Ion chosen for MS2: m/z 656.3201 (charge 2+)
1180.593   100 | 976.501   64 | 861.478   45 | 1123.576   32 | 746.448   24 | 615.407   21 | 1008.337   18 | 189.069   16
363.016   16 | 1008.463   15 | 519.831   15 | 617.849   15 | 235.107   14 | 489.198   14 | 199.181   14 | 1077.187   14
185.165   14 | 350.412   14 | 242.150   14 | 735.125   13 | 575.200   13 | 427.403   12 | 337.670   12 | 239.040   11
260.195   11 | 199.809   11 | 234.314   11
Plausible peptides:
#1 MGFDDMLELLK, probability 99%
Theoretical neutral mass: 1310.6250 Da
Explained intensity: 57%
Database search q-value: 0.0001
Source protein: Probable GTPase-activating protein GYL1 (GYL1, Q04322)
Protein's organism: Saccharomyces cerevisiae
Neutral mass: 1310.626 Da
Fragment matches: 260.195 -> y2, 615.407 -> y5, 746.448 -> y6, 861.478 -> y7, 976.501 -> y8, 1123.576 -> y9, 1180.593 -> y10, 189.069 -> b2, 489.198 -> int DMLE

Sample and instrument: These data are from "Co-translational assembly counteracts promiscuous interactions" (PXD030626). The origin of the sample is Saccharomyces cerevisiae. Sample details: material: affinity pull-down eluate. Proteolysis was carried out with trypsin. Instrument = Orbitrap Fusion Lumos. Fragment peaks have been charge-reduced to 1+ wherever their charge could be determined.